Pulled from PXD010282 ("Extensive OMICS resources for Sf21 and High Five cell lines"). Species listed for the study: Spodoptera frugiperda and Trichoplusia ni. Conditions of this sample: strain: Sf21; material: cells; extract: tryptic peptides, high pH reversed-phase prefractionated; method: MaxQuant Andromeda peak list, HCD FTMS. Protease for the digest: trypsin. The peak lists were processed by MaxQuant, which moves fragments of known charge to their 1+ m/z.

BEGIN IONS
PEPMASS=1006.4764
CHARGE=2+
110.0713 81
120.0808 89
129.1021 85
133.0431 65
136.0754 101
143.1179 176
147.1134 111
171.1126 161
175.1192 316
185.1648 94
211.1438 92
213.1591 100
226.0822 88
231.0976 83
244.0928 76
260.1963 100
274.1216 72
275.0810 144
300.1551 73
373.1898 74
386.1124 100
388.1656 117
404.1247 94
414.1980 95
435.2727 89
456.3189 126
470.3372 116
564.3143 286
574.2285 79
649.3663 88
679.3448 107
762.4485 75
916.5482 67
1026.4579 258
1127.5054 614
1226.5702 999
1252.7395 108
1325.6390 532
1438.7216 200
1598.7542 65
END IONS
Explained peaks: 175.12: y1, 435.27: y3, 564.31: y4, 679.34: y5, 1026.46: y8, 1127.51: y9, 1226.57: y10, 1325.64: y11, 1438.72: y12, 1598.75: y13, 171.11: b2, 300.16: b3, 414.20: b4, 574.23: b5, 143.12: a2, 185.16: internal-LV-CO, 213.16: internal-LV, 226.08: internal-EN-H2O, 244.09: internal-EN, 274.12: internal-C[Carbamidomethyl]L, 275.08: internal-NC[Carbamidomethyl], 373.19: internal-C[Carbamidomethyl]LV, 386.11: internal-ENC[Carbamidomethyl]-H2O, 388.17: internal-NC[Carbamidomethyl]L, 404.12: internal-ENC[Carbamidomethyl], 120.08: F immonium, 133.04: C(cam) immonium
Ranking: {"AVENC[Carbamidomethyl]LVVTSMEDEFIR": "almost certain"}
PTMs: carbamidomethylation on C5 | Chemical formula: C85H138N22O30S2 | Intensity explained: 81% | Neutral mass: 2010.938 Da | Cleavage: one end was not made by the enzyme